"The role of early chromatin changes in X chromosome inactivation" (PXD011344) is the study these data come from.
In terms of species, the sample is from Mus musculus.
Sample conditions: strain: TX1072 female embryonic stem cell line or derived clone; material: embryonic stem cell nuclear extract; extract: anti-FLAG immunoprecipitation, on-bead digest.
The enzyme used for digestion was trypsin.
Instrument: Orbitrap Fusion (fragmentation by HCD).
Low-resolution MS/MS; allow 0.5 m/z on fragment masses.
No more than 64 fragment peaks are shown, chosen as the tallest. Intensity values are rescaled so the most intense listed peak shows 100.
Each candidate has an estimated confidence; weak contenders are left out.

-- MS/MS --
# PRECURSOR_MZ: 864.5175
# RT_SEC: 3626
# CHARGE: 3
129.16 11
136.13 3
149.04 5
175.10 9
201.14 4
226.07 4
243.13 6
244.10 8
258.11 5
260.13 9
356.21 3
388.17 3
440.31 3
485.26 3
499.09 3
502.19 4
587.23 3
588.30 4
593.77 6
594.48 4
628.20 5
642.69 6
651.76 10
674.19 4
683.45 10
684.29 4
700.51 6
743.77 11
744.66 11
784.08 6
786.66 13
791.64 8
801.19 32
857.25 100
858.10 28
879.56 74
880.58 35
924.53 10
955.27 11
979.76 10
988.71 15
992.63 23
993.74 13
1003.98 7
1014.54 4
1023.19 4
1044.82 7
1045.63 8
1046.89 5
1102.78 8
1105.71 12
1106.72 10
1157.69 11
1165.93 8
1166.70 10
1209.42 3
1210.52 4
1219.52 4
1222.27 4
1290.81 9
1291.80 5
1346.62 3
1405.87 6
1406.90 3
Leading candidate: RVAIFIEKTKDGQILPVPNVVVR - very high
Modifications: none | Elemental formula: C119H203N33O31 | Monoisotopic mass: 2590.5323 Da | Precursor mass error: -0.6 ppm | Matched intensity: 56% | Backbone bonds with an ion: 10 of 22 | Precursor neutral mass: 2590.531 Da | Order taken from the database: R1-I4, E7-K10, G12-Q13, P16-V17, P18-V22
Fragment assignments: 857.25: b15^2, 879.56: y8, 880.58: y8+i, 992.63: y9, 993.74: y9+i, 1105.71: y10, 743.77: b13^2, 129.16: a1, 955.27: b17^2, 683.45: y6, 651.76: b11^2, 1106.72: y10+i, 1290.81: y12, 175.10: y1, 791.64: b14-H2O^2, 700.51: b6, 1405.87: y13, 1291.80: y12+i, 684.29: y6+i, 356.21: y3-NH3, 1406.90: y13+i, 587.23: b5, 440.31: b4